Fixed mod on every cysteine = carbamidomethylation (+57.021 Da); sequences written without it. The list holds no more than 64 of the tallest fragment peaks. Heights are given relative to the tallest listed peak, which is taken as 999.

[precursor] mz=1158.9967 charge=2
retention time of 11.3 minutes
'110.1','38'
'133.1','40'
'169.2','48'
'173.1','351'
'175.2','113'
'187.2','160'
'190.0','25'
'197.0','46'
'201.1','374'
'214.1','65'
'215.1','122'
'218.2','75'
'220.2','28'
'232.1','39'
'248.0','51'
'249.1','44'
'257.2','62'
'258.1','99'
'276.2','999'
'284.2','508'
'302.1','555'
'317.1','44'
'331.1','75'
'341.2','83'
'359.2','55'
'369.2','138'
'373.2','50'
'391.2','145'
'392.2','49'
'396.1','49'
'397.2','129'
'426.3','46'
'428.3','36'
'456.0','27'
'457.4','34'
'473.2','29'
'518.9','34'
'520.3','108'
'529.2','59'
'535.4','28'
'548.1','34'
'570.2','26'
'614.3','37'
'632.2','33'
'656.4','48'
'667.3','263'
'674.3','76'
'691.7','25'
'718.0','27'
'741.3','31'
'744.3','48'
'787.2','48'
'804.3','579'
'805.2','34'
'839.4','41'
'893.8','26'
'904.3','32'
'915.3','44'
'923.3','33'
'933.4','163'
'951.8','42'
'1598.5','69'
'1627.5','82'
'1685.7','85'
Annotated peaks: 110.1 is imm. H | 173.1 is a2 | 175.2 is y1 | 201.1 is b2 | 258.1 is y2-H2O | 276.2 is y2 | 284.2 is b3-H2O | 302.1 is b3 | 373.2 is y3-H2O | 391.2 is y3 | 392.2 is y3 isotope | 397.2 is b4-H2O | 520.3 is y4 | 614.3 is b6-H2O | 632.2 is b6 | 667.3 is y5 | 804.3 is y6 | 805.2 is y6 isotope | 915.3 is y7-H2O | 923.3 is y15++ | 933.4 is y7 | 951.8 is y16++ | 1685.7 is y14
Peptide matches: {"SLTIGCSSCSSLMEHFEDTR": 0.99}
PTMs: only the fixed ones | Theoretical neutral mass: 2315.9821 Da | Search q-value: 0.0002 | Neutral mass: 2315.979 Da | Residues whose order the peaks leave open: S1-L2, S7-M13

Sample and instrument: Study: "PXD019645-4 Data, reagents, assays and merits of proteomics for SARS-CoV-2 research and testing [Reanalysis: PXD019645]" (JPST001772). Digested with trypsin. The peptides were measured on Orbitrap Fusion Lumos. MS2 resolution: low (0.5 m/z tolerance).